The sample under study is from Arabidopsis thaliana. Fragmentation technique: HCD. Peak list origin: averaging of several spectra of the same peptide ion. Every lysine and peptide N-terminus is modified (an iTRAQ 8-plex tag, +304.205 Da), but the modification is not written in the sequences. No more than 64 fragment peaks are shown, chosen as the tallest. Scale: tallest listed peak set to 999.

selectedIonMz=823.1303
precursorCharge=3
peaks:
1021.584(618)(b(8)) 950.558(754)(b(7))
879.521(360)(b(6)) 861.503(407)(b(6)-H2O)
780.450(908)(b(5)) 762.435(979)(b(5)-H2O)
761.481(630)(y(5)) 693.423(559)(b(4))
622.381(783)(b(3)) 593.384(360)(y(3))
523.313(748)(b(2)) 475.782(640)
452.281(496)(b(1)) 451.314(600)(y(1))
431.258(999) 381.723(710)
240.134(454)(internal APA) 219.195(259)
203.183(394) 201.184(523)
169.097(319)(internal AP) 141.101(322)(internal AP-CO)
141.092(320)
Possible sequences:
1. FAVASVAAVSADAGGGAPAAAK | near certain, 99%
Mods: only the fixed ones
Elemental formula: C95[13C]14H179N29[15N]2O33
Calculated monoisotopic mass: 2466.3692 Da
Explained intensity: 71%
Bonds covered: 11 of 21
Organism: Arabidopsis thaliana